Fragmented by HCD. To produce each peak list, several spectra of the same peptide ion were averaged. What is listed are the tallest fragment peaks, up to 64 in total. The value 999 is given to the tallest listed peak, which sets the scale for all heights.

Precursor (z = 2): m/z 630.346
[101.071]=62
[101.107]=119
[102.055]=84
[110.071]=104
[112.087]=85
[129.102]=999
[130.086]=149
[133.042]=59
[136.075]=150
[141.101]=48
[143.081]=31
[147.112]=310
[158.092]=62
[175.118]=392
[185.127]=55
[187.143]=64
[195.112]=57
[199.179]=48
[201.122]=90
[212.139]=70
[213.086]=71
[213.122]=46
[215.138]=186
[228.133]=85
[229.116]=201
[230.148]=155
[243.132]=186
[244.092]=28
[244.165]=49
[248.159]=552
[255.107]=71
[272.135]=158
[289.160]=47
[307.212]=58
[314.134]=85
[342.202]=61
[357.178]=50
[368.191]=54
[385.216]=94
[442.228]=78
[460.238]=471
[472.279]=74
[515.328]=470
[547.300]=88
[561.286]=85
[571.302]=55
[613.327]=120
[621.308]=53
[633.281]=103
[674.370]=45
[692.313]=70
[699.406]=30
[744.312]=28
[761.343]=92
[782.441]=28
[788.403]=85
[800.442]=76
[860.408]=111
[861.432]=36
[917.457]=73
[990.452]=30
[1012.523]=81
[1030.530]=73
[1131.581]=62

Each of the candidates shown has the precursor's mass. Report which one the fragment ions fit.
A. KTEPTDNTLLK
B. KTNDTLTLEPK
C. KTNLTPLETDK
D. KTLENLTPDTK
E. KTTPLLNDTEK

Chosen: D (KTLENLTPDTK). Matched ions (b and y): 4 for A, 5 for B, 4 for C, 14 for D and 4 for E.

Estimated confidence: 99%
Matched peaks: y1 147.112 | y2 248.159 | y4 460.238 | y5 561.286 | y6 674.370 | y7 788.403 | y8 917.457 | y9 1030.530 | y10 1131.581 | b2 230.148 | b4 472.279 | b6 699.406 | b7 800.442 | b9 1012.523 | y1-H2O 129.102 | y1-NH3 130.086 | y4-H2O 442.228 | b2-H2O 212.139 | b2-NH3 213.122 | b7-H2O 782.441 | a1 101.107 | TPD internal 314.134 | LEN internal 357.178 | imm(E) 102.055